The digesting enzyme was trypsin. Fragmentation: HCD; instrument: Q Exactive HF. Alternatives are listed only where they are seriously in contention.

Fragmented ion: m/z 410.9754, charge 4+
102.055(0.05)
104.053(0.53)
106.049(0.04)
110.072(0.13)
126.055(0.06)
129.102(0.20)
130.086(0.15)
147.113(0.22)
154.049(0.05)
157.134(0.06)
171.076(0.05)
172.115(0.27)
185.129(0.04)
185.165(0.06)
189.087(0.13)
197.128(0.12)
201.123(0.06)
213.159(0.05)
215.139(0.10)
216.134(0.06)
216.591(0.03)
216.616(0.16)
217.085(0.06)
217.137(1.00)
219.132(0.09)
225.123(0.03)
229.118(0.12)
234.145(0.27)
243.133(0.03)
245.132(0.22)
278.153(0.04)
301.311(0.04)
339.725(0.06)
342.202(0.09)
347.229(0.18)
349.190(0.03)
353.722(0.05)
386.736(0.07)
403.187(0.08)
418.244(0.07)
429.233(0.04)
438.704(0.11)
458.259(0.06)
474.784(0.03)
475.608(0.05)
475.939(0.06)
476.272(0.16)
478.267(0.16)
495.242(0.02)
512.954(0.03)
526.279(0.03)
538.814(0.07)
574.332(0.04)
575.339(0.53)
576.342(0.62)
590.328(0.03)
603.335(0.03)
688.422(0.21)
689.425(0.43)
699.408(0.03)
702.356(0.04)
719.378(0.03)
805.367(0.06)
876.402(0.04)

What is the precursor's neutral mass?
1639.872 Da; that is (m/z − 1.00728) times 4.

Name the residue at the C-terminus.
K, lysine.

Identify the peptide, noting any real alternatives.
SEVLRVTHELQAMK [0.99]

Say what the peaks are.
y1	147.11
y2	278.15
y3	349.19
y5	590.33
y6	719.38
y12^3	475.61
b2	217.09
b4	429.23
b9^2	526.28
y1-18	129.10
y1-17	130.09
y6-17	702.36
a2	189.09
imm(E)	102.06
imm(M)	104.05
imm(H)	110.07
y12^3 iso1	475.94
Probable co-eluting peptide: MLVELSK (2+, m/z 410.24): y2 234.15, b2 245.13, y3 347.23, y4 476.27, y5 575.34, y6 688.42